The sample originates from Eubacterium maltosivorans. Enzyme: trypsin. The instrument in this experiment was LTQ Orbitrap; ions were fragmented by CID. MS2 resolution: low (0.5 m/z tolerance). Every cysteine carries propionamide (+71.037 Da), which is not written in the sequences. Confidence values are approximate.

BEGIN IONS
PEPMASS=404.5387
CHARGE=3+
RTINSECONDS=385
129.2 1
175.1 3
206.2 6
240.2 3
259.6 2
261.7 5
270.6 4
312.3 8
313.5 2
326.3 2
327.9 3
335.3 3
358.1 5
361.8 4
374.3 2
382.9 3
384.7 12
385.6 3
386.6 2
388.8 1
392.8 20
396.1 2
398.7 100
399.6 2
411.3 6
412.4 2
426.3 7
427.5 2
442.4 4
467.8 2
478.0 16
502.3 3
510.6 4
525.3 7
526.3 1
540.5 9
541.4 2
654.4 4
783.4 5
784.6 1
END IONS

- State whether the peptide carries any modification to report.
  No, there is none to report.

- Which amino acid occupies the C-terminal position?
  Arginine, written R.

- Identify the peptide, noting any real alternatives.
  - EKADVEEVHR | confident, 99%

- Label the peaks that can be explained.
  precursor-H2O+++ at 398.7 | y8++ at 478.0 | y6++ at 384.7 | y4 at 540.5 | y2 at 312.3 | b5-H2O at 525.3 | b4-H2O at 426.3 | y3 at 411.3 | y3++ at 206.2 | b7-H2O at 783.4 | b6-H2O at 654.4 | y9+++ at 361.8 | b2-H2O at 240.2 | y1 at 175.1 | b6-H2O++ at 327.9 | y5++ at 335.3 | y4 iso1 at 541.4 | y3 iso1 at 412.4 | b5-H2O iso1 at 526.3 | b7-H2O iso1 at 784.6

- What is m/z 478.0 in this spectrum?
  The peak at m/z 478.0 is y8++: the last 8 residues (ADVEEVHR), charge 2+.

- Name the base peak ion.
  mz=398.7; ion=precursor-H2O+++; description=the whole peptide after loss of water

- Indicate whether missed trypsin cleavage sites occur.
  1 found, after K2.